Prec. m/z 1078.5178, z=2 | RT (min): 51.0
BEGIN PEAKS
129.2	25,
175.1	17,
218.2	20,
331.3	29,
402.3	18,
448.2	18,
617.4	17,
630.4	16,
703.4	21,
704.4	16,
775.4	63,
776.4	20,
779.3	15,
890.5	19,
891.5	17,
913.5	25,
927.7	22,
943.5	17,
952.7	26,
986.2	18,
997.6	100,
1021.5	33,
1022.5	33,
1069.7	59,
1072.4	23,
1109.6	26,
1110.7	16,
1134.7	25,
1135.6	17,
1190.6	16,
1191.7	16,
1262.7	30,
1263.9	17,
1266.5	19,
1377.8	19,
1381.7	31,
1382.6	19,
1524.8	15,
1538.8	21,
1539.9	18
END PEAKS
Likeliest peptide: SSQGASNFDKLMDGTSQALAK
Confidence: 0.99
Competing matches: n/a
Modifications: none
Calculated monoisotopic mass: 2155.0215 Da
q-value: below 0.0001
Protein: Wings apart-like protein homolog (WAPL, Q7Z5K2)
Protein's organism: Homo sapiens
Measured neutral mass: 2155.021 Da
Order not shown by the fragments: G4-N7, G14-T15, S16-Q17, A20-K21
Identified fragments: y1-H2O 129.2; b2 175.1; y2 218.2; y3 331.3; y4 402.3; y6 617.4; y8 775.4; y8 isotope 776.4; b8 779.3; y9 890.5; b18++ 913.5; y18++ 927.7; y10 1021.5; b10 1022.5; precursor-H2O++ 1069.7; y11 1134.7; y12 1262.7; y12 isotope 1263.9; b12 1266.5; y13 1377.8; b13 1381.7; b13 isotope 1382.6; y14 1524.8

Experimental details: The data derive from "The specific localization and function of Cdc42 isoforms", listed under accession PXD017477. The material is from Homo sapiens. Sample conditions: strain: HEK; material: cell lysate; extract: GFP-Trap immunoprecipitation, on-bead trypsin/LysC digest; time: 2 days after transfection. The proteins were cleaved with trypsin. Instrument: Orbitrap Fusion, HCD. Fragment masses are of low resolution, good to about 0.5 m/z.